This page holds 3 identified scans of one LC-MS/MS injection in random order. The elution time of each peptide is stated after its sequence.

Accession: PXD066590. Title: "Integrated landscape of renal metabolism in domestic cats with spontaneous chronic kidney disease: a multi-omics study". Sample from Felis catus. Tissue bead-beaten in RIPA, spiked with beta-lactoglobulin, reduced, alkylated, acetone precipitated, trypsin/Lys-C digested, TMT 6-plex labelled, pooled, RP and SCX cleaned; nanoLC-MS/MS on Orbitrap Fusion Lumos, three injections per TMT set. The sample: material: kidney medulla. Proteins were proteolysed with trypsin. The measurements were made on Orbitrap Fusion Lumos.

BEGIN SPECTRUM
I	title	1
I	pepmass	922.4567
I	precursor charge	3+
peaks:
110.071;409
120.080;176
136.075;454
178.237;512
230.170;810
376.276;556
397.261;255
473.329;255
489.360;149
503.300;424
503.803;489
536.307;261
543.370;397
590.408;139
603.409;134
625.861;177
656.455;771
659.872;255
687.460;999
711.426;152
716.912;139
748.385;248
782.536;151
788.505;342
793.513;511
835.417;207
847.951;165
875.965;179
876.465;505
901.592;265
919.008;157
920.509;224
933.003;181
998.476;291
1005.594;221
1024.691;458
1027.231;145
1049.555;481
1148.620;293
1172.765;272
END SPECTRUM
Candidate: [TMT6plex]-LFLMADEVYQDNVYSPDC[Carbamidomethyl]K[TMT6plex] 99%
Ions assigned: y1 376.276; y2 536.307; y4 748.385; y5 835.417; y6 998.476; b3 603.409; b6 920.509; b7 1049.555; b8 1148.620; imm(F) 120.080; imm(Y) 136.075; whole tag 230.170
tR = 151.2 min

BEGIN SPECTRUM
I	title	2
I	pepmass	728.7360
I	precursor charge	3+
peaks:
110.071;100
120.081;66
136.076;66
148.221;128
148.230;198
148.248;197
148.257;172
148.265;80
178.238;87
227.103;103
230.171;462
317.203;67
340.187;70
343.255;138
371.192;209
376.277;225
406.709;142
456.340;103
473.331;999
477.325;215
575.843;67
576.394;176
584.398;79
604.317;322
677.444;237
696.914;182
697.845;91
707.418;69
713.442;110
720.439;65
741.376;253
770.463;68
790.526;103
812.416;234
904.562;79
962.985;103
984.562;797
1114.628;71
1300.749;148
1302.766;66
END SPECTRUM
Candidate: [TMT6plex]-ASTDHAPELENLTVTK[TMT6plex] 99%
Ions assigned: y1 376.277; y2 477.325; y3 576.394; y4 677.444; y5 790.526; y6 904.562; b4 604.317; b5 741.376; b5 2+ 371.192; b6 812.416; b6 2+ 406.709; b11 2+ 697.845; int PEL 340.187; imm(H) 110.071; whole tag 230.171
Probable second peptide in the scan: [TMT6plex]-ILQEGVDPK[TMT6plex] [z=2] - b2 456.340; y2 473.331; b3 584.398; b4 713.442; b5 770.463; b7 984.562
tR = 68.5 min

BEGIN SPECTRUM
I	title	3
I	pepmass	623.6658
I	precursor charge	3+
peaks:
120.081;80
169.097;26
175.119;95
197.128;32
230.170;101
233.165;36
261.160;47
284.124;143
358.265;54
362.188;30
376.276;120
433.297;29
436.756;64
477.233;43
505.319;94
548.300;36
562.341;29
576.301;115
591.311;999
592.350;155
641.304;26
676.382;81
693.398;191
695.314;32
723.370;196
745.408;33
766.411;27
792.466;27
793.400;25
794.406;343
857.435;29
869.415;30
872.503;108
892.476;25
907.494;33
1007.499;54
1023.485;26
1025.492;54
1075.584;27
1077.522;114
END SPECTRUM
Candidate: [TMT6plex]-SC[Carbamidomethyl]VFAPADVTSEK[TMT6plex] 99%
Ions assigned: y1 376.276; y2 505.319; y3 592.350; y4 693.398; y5 792.466; y6 907.494; y8 1075.584; b2 477.233; b3 576.301; b4 723.370; b5 794.406; b8 1077.522; y1-H2O 358.265; a5 766.411; int AP 169.097; int PAD 284.124; imm(F) 120.081; whole tag 230.170
tR = 85.4 min